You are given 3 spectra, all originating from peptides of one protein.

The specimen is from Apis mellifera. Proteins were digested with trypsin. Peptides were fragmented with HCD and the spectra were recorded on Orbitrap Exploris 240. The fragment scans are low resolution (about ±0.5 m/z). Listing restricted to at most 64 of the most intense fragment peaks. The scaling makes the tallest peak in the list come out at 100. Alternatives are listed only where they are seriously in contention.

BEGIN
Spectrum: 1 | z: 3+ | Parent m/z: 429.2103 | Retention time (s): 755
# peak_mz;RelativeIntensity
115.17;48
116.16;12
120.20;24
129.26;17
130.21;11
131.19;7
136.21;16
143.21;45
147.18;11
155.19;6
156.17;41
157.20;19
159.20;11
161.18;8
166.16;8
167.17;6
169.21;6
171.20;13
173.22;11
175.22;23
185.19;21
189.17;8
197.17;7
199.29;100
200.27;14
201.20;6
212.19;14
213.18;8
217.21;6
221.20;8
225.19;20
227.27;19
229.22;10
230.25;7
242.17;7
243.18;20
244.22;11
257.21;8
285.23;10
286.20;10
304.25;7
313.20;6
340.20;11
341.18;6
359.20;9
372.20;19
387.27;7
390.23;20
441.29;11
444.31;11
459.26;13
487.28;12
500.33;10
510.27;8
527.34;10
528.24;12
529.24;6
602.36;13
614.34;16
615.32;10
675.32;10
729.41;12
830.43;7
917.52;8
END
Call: LIAASTDSHFSH [very strong, 99%]
Peaks accounted for:
ion	m/z
y1	156.17
y2	243.18
y3	390.23
y4	527.34
y5	614.34
y6	729.41
y7	830.43
y8	917.52
y8^2	459.26
b2	227.27
y2-H2O	225.19
y3-H2O	372.20
a2	199.29
immonium F	120.20

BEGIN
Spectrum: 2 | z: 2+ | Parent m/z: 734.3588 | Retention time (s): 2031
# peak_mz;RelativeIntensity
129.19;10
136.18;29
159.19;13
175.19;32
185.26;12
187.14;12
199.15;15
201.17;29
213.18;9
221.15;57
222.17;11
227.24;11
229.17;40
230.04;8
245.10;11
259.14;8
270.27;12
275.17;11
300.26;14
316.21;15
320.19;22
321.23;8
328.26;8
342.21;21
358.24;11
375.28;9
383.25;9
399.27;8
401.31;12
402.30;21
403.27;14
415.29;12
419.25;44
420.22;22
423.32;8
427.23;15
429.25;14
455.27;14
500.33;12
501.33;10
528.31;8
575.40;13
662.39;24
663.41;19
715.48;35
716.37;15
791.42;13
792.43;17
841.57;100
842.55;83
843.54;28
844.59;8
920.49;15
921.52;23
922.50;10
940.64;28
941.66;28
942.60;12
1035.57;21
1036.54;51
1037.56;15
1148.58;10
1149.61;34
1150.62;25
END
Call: YGVLDEESGVPFR [very strong, 99%]
Peaks accounted for:
ion	m/z
y1	175.19
y3	419.25
y5	575.40
y6	662.39
y7	791.42
y8	920.49
y9	1035.57
y10	1148.58
b2	221.15
b3	320.19
y3-H2O	401.31
y4-H2O	500.33
b4-H2O	415.29

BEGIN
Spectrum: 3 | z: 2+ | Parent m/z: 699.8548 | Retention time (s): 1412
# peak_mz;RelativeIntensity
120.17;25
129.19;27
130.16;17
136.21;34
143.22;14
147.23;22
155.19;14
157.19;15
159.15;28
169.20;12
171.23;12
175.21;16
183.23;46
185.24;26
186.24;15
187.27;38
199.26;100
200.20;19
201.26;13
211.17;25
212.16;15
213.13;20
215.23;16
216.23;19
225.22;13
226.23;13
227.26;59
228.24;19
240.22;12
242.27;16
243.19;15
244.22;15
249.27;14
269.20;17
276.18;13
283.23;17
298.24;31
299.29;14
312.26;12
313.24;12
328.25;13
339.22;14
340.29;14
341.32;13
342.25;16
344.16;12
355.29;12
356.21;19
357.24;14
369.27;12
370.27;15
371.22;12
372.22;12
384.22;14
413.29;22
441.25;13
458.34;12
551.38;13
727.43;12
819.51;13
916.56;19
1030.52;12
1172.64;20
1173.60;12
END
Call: LIAASTDSHFSHL [very strong, 99%]
Peaks accounted for:
ion	m/z
y2	269.20
y3	356.21
y6	727.43
y9	1030.52
y10^2	551.38
y11	1172.64
b2	227.26
b3	298.24
b4	369.27
a2	199.26
immonium F	120.17
y11 M+1	1173.60

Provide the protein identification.
thioredoxin-dependent peroxiredoxin (LOC409954, A0A7M7G8Z8).

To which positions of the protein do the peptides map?
LIAASTDSHFSH (69-80), LIAASTDSHFSHL (69-81), YGVLDEESGVPFR (112-124).

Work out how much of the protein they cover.
26 out of 194 residues (13%).